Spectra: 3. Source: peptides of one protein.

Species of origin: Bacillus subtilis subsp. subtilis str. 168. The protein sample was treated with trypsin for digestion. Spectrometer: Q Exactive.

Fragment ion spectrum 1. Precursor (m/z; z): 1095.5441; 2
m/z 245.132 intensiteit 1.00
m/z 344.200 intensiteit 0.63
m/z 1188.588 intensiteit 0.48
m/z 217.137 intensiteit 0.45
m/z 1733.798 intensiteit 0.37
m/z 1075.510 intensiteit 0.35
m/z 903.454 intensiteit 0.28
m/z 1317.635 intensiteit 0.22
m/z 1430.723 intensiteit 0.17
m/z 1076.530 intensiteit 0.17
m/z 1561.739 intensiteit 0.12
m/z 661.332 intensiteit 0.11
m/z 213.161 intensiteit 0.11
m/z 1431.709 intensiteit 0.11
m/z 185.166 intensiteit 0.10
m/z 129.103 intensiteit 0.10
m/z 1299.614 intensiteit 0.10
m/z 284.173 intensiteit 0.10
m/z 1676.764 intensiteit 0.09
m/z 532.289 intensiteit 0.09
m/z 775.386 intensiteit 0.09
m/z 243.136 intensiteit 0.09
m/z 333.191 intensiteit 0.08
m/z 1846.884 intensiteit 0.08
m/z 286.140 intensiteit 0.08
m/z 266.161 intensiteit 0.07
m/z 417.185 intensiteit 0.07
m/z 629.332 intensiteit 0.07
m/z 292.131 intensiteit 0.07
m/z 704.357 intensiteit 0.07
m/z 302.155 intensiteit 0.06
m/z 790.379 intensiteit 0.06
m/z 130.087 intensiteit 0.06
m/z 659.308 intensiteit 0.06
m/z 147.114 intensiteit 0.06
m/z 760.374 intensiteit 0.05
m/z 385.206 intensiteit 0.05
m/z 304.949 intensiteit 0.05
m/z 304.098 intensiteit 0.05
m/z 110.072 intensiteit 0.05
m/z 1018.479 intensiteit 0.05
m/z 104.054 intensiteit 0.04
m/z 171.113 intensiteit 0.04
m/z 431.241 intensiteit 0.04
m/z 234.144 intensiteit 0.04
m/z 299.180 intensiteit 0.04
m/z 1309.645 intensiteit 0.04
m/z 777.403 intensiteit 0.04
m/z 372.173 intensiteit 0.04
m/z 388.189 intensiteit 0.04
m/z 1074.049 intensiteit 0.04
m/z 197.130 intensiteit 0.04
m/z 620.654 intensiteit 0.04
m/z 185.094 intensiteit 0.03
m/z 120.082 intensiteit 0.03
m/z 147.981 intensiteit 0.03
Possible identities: {"MLVLGDMLELGDLEETFHK": "99%"}
Marked peaks: 104.054 (immonium M), 110.072 (immonium H), 120.082 (immonium F), 129.103 (y1-H2O), 130.087 (y1-NH3), 147.114 (y1), 171.113 (LG internal), 185.166 (LV-CO internal), 213.161 (LV internal), 217.137 (a2), 243.136 (LE internal), 245.132 (b2), 266.161 (y2-H2O), 284.173 (y2), 286.140 (LGD internal), 304.098 (GDM internal), 344.200 (b3), 385.206 (VLGD internal), 431.241 (y3), 532.289 (y4), 629.332 (b6), 659.308 (y11^2), 661.332 (y5), 760.374 (b7), 790.379 (y6), 903.454 (y7), 1018.479 (y8), 1075.510 (y9), 1188.588 (y10), 1299.614 (y11-H2O), 1317.635 (y11), 1430.723 (y12), 1561.739 (y13), 1676.764 (y14), 1733.798 (y15), 1846.884 (y16)

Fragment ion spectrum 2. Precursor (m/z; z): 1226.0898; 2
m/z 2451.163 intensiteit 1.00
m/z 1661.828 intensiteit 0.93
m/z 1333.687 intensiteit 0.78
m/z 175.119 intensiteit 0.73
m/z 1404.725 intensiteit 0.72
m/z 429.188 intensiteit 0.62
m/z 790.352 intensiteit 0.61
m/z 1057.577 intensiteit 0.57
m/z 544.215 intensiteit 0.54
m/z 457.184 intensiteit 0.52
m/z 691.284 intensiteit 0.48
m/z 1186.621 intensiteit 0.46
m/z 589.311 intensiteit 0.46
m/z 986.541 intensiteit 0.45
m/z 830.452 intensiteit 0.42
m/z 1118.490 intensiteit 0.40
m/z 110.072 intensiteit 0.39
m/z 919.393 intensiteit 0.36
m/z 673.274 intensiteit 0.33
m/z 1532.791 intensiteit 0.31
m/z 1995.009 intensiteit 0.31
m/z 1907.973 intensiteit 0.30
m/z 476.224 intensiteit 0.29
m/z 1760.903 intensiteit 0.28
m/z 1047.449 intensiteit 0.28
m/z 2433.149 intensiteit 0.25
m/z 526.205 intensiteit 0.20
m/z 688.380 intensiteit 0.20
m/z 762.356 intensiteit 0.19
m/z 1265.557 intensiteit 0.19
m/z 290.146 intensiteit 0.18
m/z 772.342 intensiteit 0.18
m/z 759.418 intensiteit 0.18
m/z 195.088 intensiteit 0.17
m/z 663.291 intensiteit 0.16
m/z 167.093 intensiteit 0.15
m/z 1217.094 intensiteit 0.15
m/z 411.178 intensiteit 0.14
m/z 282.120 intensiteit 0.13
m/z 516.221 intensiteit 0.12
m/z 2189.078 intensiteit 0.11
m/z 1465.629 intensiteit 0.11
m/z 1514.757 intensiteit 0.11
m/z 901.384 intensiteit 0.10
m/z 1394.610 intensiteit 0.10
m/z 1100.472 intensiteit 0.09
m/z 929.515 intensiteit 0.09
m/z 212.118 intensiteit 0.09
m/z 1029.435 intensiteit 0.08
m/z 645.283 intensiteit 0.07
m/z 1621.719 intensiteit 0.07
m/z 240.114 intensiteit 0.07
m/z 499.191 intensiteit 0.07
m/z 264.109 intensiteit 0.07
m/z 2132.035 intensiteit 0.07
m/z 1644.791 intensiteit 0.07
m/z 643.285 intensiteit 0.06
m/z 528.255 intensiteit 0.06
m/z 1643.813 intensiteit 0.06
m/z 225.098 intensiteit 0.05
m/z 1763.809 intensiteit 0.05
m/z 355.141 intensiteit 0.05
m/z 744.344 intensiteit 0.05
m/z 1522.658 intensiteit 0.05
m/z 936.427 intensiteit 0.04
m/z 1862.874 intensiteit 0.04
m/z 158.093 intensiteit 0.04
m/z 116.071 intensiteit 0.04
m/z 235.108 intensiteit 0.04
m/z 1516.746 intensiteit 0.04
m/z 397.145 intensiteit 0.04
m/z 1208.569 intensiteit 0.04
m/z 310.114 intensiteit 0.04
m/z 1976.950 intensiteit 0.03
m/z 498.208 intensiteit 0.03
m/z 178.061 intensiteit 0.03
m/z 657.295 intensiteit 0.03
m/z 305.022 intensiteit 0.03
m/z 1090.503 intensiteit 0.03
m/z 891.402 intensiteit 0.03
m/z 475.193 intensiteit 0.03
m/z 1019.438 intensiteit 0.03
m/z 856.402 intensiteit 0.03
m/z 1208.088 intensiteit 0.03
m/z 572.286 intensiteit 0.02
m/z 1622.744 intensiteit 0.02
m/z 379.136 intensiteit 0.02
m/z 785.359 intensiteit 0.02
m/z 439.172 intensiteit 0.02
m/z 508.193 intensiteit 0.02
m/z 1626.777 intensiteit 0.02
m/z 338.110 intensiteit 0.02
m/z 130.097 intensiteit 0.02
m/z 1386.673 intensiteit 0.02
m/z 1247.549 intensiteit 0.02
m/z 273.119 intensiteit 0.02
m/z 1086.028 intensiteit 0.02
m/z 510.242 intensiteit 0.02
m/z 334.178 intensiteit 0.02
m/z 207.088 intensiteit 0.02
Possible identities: {"FDGHSFVEQAFEAGVAAVLWDR": "99%"}
Marked peaks: 110.072 (immonium H), 158.093 (y1-NH3), 167.093 (GH-CO internal), 175.119 (y1), 195.088 (GH internal), 207.088 (HS-H2O internal), 225.098 (HS internal), 235.108 (a2), 264.109 (GHS-H2O internal), 273.119 (y2-NH3), 282.120 (GHS internal), 290.146 (y2), 310.114 (DGH internal), 334.178 (SFV internal), 397.145 (DGHS internal), 429.188 (a4), 439.172 (b4-H2O), 457.184 (b4), 476.224 (y3), 516.221 (a5), 526.205 (b5-H2O), 544.215 (b5), 572.286 (y4-NH3), 589.311 (y4), 663.291 (a6), 673.274 (b6-H2O), 688.380 (y5), 691.284 (b6), 759.418 (y6), 762.356 (a7), 772.342 (b7-H2O), 790.352 (b7), 830.452 (y7), 891.402 (a8), 901.384 (b8-H2O), 919.393 (b8), 929.515 (y8), 986.541 (y9), 1029.435 (b9-H2O), 1047.449 (b9), 1057.577 (y10), 1086.028 (y20-H2O^2), 1090.503 (a10), 1100.472 (b10-H2O), 1118.490 (b10), 1186.621 (y11), 1217.094 (parent-H2O^2), 1247.549 (b11-H2O), 1265.557 (b11), 1333.687 (y12), 1394.610 (b12), 1404.725 (y13), 1465.629 (b13), 1514.757 (y14-H2O), 1522.658 (b14), 1532.791 (y14), 1621.719 (b15), 1643.813 (y15-H2O), 1644.791 (y15-NH3), 1661.828 (y15), 1760.903 (y16), 1763.809 (b17), 1862.874 (b18), 1907.973 (y17), 1995.009 (y18), 2132.035 (y19), 2189.078 (y20), 2451.163 (parent)

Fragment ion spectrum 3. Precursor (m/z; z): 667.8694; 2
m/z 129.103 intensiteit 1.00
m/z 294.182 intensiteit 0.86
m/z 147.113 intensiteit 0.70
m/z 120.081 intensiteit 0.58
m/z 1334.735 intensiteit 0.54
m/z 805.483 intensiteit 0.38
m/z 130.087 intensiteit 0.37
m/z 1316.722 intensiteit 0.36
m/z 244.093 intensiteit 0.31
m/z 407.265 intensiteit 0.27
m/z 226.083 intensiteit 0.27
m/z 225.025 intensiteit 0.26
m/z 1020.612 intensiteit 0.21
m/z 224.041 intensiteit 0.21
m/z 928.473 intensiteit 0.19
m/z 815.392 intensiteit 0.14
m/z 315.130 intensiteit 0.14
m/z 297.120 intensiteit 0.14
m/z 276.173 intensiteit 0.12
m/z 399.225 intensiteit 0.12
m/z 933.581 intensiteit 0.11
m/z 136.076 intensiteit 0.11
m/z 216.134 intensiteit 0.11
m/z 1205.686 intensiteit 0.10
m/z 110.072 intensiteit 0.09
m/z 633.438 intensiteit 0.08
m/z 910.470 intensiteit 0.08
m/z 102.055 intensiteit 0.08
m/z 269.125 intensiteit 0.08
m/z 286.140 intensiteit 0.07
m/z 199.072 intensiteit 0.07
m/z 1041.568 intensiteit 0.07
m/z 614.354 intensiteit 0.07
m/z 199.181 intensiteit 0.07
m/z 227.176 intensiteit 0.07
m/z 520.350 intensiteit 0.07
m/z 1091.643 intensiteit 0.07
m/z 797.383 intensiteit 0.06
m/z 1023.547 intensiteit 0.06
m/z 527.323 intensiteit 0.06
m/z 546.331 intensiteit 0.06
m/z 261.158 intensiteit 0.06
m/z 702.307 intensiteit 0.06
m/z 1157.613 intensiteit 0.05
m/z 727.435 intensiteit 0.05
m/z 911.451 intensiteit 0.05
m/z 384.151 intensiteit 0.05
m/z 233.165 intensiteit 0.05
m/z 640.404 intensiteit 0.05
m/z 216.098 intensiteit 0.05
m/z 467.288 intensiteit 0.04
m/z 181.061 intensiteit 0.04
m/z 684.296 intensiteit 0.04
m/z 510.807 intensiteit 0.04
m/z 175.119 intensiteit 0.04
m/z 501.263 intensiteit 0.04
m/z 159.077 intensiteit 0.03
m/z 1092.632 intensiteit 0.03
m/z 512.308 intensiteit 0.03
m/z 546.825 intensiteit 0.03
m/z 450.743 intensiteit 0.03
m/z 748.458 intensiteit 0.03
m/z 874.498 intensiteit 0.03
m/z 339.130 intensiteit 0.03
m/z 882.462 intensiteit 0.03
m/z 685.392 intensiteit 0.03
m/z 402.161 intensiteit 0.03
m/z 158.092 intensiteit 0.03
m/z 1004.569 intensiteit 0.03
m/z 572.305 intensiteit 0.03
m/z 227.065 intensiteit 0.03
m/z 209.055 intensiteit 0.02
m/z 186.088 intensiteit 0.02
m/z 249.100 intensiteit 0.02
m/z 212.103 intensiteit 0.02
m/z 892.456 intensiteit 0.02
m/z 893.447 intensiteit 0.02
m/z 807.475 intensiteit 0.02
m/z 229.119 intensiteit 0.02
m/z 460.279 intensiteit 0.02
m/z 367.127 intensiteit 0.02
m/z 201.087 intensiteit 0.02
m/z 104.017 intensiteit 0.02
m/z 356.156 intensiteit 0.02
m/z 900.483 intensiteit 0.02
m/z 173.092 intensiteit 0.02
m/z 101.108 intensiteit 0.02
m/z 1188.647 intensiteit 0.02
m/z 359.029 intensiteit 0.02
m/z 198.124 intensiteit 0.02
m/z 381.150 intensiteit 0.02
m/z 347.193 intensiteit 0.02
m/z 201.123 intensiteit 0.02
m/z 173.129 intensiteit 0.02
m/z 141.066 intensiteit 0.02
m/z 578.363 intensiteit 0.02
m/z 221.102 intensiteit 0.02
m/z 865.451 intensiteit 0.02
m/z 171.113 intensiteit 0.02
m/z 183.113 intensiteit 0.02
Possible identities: {"ENASKGDLILFK": "99%"}
Marked peaks: 101.108 (immonium K), 102.055 (a1), 120.081 (immonium F), 129.103 (y1-H2O), 130.087 (y1-NH3), 141.066 (AS-H2O internal), 147.113 (y1), 158.092 (NA-CO internal), 159.077 (AS internal), 186.088 (NA internal), 198.124 (SK-H2O internal), 199.181 (LI-CO internal), 201.123 (DL-CO internal), 216.098 (a2), 216.134 (SK internal), 226.083 (b2-H2O), 227.065 (b2-NH3), 227.176 (LI internal), 229.119 (DL internal), 233.165 (LF-CO internal), 244.093 (b2), 261.158 (LF internal), 276.173 (y2-H2O), 286.140 (GDL internal), 294.182 (y2), 297.120 (b3-H2O), 315.130 (b3), 384.151 (b4-H2O), 399.225 (GDLI internal), 402.161 (b4), 407.265 (y3), 467.288 (y8^2), 510.807 (y9^2), 520.350 (y4), 546.331 (y10^2), 633.438 (y5), 684.296 (b7-H2O), 702.307 (b7), 748.458 (y6), 797.383 (b8-H2O), 805.483 (y7), 815.392 (b8), 900.483 (a9), 910.470 (b9-H2O), 911.451 (b9-NH3), 928.473 (b9), 933.581 (y8), 1020.612 (y9), 1023.547 (b10-H2O), 1041.568 (b10), 1091.643 (y10), 1188.647 (b11), 1205.686 (y11), 1334.735 (parent)

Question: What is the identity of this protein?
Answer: UDP-N-acetylmuramoyl-tripeptide--D-alanyl-D-alanine ligase (murF, P96613).

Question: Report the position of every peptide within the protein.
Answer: FDGHSFVEQAFEAGVAAVLWDR (51-72), MLVLGDMLELGDLEETFHK (356-374), ENASKGDLILFK (426-437).

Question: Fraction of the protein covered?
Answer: The covered part amounts to 53 of 457 residues (12%).